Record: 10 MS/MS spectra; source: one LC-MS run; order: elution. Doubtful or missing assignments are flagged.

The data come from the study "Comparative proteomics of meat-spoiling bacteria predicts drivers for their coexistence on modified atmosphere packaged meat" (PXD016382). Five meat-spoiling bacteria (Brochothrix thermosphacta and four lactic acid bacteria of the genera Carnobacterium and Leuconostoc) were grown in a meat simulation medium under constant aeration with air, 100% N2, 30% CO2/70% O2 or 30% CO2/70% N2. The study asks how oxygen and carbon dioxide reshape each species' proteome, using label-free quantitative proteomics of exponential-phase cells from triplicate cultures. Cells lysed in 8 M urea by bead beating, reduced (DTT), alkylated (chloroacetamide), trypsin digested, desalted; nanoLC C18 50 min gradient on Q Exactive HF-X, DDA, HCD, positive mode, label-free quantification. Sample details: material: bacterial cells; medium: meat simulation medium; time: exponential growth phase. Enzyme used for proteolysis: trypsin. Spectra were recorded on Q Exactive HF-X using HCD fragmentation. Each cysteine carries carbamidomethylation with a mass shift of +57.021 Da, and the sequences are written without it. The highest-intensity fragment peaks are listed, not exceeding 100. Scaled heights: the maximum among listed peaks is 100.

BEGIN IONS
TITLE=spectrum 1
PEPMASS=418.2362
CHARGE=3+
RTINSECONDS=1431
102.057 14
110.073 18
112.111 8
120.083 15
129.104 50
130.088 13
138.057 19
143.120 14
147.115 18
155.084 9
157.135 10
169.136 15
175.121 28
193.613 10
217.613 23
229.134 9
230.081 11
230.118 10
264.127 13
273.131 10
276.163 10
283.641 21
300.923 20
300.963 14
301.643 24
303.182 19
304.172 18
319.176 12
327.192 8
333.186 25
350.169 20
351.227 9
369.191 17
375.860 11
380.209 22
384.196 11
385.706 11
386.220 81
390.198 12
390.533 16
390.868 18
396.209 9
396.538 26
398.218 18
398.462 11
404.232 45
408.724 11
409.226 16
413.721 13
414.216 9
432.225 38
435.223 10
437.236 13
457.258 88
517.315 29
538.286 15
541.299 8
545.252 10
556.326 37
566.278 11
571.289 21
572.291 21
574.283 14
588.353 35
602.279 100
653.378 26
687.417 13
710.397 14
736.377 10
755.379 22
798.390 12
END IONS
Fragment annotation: 175.121 is y(1) +R; 333.186 is y(3) +TG; 404.232 is y(4) +A; 517.315 is y(5) +I; 588.353 is y(6) +A; 687.417 is y(7) +V; 437.236 is b(4); 566.278 is b(5) +E; 283.641 is b(5)^2+; 736.377 is b(7) +VA; 386.220 is y(4)-18; 193.613 is y(4)-18^2+; 230.118 is int ATG; 102.057 is imm(E); 110.073 is imm(H)
Putative peptide: KNGHEVAIATGR (95%)
Bond coverage: 7 of 11; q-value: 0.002; Precursor neutral mass: 1251.687 Da
Likely interfering peptide: RPGSM(ox)GPVAPNR [z=3] - 398.218 is b(4); 457.258 is y(4); 545.252 is b(5); 556.326 is y(5); 602.279 is b(6); 653.378 is y(6); 710.397 is y(7)

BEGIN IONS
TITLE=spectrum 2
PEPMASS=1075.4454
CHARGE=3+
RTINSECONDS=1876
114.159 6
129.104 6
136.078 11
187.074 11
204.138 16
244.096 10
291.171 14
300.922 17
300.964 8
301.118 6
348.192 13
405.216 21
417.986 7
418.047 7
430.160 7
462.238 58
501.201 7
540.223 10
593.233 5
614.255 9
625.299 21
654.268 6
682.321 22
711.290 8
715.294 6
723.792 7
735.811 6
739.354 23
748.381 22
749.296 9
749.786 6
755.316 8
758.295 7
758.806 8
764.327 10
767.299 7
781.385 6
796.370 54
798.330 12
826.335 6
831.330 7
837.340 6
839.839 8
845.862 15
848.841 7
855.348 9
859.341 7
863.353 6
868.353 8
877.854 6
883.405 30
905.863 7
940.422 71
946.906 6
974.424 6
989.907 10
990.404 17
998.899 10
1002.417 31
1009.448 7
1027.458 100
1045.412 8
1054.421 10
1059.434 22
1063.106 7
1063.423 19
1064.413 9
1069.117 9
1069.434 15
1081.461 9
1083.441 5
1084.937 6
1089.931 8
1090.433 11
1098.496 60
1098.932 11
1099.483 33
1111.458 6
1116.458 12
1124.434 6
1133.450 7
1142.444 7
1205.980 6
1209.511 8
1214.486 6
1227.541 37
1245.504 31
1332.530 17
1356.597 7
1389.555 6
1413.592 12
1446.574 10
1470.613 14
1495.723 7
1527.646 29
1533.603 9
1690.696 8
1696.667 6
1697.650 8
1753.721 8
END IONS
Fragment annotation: no ion series assigned
Putative peptide: none found
Precursor neutral mass: 3223.314 Da

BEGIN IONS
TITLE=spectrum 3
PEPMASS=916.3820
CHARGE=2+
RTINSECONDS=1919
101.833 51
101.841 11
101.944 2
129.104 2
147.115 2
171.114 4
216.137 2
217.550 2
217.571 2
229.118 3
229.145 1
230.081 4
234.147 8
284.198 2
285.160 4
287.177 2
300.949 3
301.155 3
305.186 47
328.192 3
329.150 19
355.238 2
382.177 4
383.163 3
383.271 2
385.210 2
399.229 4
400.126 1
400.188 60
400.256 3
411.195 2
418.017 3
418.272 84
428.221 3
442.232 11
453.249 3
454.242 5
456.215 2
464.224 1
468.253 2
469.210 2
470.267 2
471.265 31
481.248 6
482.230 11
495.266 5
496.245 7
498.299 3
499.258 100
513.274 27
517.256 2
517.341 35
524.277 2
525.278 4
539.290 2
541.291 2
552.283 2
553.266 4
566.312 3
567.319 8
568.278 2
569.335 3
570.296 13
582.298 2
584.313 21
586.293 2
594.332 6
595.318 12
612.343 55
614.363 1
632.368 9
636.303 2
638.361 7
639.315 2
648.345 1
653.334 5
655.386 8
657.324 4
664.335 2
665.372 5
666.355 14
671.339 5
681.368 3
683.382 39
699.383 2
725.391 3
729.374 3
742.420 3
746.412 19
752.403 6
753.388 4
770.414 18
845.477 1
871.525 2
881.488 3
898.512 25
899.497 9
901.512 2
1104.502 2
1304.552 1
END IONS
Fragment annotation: no ion series assigned
Putative peptide: unidentified
Precursor neutral mass: 1830.749 Da

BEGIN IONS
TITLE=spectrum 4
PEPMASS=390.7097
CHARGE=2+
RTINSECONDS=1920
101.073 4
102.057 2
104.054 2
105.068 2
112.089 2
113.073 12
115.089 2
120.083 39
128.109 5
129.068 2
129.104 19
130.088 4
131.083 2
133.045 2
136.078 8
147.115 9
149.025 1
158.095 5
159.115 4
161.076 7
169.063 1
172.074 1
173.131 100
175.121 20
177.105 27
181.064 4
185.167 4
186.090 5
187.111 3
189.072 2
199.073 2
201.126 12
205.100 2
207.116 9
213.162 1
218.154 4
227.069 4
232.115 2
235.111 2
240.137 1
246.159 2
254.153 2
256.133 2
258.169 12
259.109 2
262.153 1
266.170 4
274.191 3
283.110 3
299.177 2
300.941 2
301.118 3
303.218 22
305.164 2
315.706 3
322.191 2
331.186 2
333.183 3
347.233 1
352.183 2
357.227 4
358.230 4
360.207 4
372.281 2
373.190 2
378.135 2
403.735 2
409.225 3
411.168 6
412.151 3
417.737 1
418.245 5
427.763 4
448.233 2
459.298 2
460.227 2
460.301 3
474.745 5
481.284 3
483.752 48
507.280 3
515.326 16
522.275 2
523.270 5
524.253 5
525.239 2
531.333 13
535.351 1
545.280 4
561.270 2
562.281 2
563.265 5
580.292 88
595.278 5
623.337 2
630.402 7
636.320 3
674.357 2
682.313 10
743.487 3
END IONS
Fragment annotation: no ion series assigned
Putative peptide: no peptide assigned
Precursor neutral mass: 779.405 Da

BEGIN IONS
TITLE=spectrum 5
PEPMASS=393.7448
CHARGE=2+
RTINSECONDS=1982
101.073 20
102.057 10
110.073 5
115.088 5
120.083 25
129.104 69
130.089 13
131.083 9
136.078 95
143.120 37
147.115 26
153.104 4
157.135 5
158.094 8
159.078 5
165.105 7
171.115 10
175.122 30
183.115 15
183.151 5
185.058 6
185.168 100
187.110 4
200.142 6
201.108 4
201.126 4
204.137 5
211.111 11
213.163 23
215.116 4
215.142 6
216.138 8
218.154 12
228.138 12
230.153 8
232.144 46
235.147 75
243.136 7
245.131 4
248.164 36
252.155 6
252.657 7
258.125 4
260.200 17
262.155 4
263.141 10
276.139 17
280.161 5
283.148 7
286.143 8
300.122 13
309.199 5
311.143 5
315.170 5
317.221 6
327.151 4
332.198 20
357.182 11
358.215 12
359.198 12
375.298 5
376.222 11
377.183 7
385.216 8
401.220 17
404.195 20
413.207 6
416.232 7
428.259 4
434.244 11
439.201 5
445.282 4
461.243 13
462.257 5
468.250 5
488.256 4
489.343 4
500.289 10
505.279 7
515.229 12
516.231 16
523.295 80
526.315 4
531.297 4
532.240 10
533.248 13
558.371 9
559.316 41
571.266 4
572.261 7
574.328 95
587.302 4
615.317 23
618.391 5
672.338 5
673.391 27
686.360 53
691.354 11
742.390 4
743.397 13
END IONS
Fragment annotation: 147.115 is y(1) +K; 218.154 is y(2) +A; 332.198 is y(3) +N; 461.243 is y(4) +E; 574.328 is y(5) +L; 213.163 is b(2) +LV; 129.104 is y(1)-18; 130.089 is y(1)-17; 200.142 is y(2)-18; 201.126 is y(2)-17; 315.170 is y(3)-17; 185.168 is a(2); 357.182 is int LEN; 102.057 is imm(E)
Putative peptide: LVLENAK (98%)
Bond coverage: 5 of 6; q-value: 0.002; Precursor neutral mass: 785.475 Da

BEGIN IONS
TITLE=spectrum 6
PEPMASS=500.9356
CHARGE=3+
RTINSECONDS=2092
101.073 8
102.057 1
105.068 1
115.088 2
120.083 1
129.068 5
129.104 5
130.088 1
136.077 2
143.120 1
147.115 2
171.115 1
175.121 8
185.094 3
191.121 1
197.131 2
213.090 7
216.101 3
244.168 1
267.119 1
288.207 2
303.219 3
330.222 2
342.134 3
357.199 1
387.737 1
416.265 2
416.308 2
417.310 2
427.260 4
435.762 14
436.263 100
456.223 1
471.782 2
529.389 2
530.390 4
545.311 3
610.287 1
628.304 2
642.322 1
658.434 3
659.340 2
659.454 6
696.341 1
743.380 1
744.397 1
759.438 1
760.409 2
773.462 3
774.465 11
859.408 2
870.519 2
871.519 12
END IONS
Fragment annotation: no ion series assigned
Putative peptide: no confident match
Precursor neutral mass: 1499.785 Da

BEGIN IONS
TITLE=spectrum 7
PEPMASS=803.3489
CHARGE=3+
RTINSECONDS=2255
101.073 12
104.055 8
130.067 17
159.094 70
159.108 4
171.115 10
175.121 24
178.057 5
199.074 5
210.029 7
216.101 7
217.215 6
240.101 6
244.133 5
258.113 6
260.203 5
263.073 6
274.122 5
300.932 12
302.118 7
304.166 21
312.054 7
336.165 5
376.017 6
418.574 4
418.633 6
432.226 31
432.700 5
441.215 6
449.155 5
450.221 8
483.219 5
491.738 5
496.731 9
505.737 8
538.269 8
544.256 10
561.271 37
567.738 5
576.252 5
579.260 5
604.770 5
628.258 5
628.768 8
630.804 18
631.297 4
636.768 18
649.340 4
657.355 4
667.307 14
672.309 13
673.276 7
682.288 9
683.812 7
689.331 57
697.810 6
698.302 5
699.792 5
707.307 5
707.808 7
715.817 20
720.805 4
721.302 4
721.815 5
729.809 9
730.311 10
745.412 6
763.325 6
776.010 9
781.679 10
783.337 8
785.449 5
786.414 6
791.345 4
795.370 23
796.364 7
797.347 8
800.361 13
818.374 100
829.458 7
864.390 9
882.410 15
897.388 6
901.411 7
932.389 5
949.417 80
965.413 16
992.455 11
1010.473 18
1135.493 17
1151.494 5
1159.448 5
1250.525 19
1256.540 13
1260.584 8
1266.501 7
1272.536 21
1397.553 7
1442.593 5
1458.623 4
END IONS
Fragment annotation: no ion series assigned
Putative peptide: unknown
Precursor neutral mass: 2407.025 Da

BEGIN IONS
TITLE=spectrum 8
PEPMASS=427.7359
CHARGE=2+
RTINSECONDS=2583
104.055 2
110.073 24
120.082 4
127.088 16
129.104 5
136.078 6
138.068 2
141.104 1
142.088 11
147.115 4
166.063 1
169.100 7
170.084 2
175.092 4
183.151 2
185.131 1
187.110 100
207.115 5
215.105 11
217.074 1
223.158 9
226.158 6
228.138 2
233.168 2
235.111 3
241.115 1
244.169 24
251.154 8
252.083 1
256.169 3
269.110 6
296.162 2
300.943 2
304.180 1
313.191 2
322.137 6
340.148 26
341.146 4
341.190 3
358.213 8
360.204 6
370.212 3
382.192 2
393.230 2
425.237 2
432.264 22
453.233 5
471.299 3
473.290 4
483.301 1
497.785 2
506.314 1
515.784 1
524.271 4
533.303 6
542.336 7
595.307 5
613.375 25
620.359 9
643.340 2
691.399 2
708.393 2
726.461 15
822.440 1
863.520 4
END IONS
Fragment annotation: 360.204 is y(4); 473.290 is y(5) +L; 620.359 is y(6) +F; 691.399 is y(7) +A; 235.111 is b(2) +YA; 207.115 is a(2); 120.082 is imm(F); 136.078 is imm(Y)
Putative peptide: YAFLGAGR (75%)
Precursor neutral mass: 853.457 Da
Likely interfering peptide: DVAMHIAAINPK [z=3] - 147.115 is y(1); 215.105 is b(2); 244.169 is y(2); 358.213 is y(3); 471.299 is y(4); 542.336 is y(5); 613.375 is y(6); 726.461 is y(7); 863.520 is y(8)

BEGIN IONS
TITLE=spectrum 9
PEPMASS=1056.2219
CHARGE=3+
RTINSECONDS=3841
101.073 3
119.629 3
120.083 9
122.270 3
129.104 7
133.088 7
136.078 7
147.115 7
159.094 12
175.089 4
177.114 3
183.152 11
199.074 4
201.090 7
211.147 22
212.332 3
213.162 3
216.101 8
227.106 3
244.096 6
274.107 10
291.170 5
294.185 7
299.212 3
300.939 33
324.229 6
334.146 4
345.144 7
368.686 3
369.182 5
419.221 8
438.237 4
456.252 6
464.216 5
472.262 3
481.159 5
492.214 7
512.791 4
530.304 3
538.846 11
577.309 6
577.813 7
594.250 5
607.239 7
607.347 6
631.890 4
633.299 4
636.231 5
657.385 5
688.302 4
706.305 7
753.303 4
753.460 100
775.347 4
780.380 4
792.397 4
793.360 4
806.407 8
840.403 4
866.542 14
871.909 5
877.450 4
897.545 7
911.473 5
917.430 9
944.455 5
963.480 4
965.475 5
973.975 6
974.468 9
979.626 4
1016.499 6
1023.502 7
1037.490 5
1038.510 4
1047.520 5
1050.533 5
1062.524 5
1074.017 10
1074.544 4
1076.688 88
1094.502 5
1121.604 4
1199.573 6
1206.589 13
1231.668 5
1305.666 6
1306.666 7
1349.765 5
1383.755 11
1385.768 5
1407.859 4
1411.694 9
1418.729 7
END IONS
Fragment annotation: 147.115 is y(1) +K; 753.460 is y(7); 866.542 is y(8) +I; 979.626 is y(9) +I; 1076.688 is y(10) +P; 538.846 is y(10)^2+; 631.890 is y(11)^2+ +W; 274.107 is b(3) +SGE; 345.144 is b(4) +A; 492.214 is b(5) +F; 607.239 is b(6) +D; 706.305 is b(7) +V; 793.360 is b(8) +S; 1411.694 is b(13); 1094.502 is b(20)^2+; 129.104 is y(1)-18; 299.212 is y(3)-18; 688.302 is b(7)-18; 775.347 is b(8)-18; 871.909 is b(16)-18^2+; 1037.490 is b(19)-17^2+; 464.216 is a(5); 1050.533 is parent-17^3+; 183.152 is int PI-28; 201.090 is int EA; 211.147 is int PI; 213.162 is int LV; 324.229 is int PII; 334.146 is int AFD; 120.083 is imm(F); 136.078 is imm(Y); 159.094 is imm(W)
Putative peptide: SGEAFDVSYDKLVM(ox)TTGSWPIIPPIEGIK (90%)
Bond coverage: 13 of 28; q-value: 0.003; Precursor neutral mass: 3165.644 Da

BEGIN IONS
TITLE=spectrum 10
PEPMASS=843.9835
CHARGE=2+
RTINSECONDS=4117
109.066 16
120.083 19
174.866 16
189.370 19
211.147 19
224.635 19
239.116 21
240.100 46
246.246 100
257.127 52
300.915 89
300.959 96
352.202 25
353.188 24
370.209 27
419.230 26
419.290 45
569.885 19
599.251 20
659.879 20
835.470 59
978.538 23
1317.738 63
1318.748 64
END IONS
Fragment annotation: 978.538 is y(8); 1317.738 is y(11) +PLE; 257.127 is b(2) +QQ; 370.209 is b(3) +L; 239.116 is b(2)-18; 240.100 is b(2)-17; 352.202 is b(3)-18; 353.188 is b(3)-17; 835.470 is parent-17^2+; 120.083 is imm(F); 1318.748 is y(11) 13C
Putative peptide: QQLPLELLDETIFK (60%)
Precursor neutral mass: 1685.952 Da